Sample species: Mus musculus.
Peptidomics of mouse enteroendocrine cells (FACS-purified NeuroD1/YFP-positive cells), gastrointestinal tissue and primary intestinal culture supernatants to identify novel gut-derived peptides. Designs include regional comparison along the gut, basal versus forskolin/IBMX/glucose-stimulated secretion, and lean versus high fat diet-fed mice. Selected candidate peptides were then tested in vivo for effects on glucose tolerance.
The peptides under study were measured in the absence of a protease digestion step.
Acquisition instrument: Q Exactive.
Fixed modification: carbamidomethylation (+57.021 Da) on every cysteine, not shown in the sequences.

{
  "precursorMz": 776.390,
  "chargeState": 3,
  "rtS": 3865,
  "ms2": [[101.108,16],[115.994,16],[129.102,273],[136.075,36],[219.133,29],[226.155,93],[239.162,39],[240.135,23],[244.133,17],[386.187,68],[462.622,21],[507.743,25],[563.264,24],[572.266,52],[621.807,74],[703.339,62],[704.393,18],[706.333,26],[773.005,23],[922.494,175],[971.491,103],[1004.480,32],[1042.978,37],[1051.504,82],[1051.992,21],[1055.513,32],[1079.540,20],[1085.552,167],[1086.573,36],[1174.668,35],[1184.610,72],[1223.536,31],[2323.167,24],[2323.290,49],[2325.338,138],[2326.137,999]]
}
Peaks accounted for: 219.133 -> y2; 704.393 -> y6; 922.494 -> y8; 1085.552 -> y9; 1184.610 -> y10; 971.491 -> y16(2+); 1051.504 -> y17(2+); 226.155 -> b2; 386.187 -> b3; 507.743 -> b8(2+); 572.266 -> b9(2+); 621.807 -> b10(2+); 703.339 -> b11(2+); 1004.480 -> b16(2+); 1042.978 -> y17-17(2+); 563.264 -> b9-18(2+); 101.108 -> K immonium; 136.075 -> Y immonium
Match: PKCPKCDKEVYFAERVTSL
P(correct): 99%
Chemical formula: C102H163N27O31S2 | Calculated mass: 2326.1450 Da | Share of listed intensity explained: 39% | Cleavages seen: 9 of 18 | From protein: Cysteine-rich protein 1 (Crip1, P63254) | Residues the ladder does not order: P1-K2, P4-K8, F12-A13, E14-V16, S18-L19